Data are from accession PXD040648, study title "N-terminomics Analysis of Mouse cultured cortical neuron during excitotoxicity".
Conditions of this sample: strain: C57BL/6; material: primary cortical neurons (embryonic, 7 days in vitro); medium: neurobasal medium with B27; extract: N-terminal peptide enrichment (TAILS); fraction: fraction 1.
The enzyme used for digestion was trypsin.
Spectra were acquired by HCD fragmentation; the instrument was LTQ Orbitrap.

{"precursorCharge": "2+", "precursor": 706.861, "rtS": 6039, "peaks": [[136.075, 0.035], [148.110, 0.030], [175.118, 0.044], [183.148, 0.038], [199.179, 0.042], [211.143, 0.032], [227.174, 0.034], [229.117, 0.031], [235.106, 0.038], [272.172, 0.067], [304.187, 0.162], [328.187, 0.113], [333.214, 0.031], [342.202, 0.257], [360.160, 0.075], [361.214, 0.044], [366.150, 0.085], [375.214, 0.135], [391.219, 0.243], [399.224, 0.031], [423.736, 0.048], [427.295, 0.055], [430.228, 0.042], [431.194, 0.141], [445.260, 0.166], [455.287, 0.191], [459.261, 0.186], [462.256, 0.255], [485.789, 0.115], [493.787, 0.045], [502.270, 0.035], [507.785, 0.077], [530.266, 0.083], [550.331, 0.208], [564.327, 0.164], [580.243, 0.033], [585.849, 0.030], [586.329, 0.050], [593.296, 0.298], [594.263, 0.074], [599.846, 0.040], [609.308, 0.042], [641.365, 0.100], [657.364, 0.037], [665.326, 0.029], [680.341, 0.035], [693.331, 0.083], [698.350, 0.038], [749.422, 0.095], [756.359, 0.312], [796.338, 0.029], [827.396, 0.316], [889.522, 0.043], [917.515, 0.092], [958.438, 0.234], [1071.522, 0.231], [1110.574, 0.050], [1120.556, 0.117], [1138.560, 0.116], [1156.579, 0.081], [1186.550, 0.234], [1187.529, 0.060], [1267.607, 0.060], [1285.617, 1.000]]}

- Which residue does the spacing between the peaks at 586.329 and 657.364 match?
  The spacing comes out at 71.035. That corresponds to alanine (A), residue mass 71.037.

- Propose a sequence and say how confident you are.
  (me2)-VVDLMAYMASK(me2)E - 0.90

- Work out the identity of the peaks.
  {"imm(Y)": 136.08, "a2": 199.18, "b2": 227.17, "int DL": 229.12, "int AY": 235.11, "y2": 304.19, "int VDL": 328.19, "b3": 342.20, "int DLM": 360.16, "int MAY": 366.15, "y3": 391.22, "a4": 427.30, "int DLMA": 431.19, "b4": 455.29, "y4": 462.26, "b5": 586.33, "y5": 593.30, "b6": 657.36, "precursor-17^2": 698.35, "y6": 756.36, "y7": 827.40, "y8": 958.44, "y9": 1071.52, "y10": 1186.55, "y11-18": 1267.61, "y11": 1285.62}

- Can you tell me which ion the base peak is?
  m/z 1285.617 = y11; the last 11 residues (VDLMAYMASKE), charge 1+.

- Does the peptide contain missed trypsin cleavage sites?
  Zero missed sites.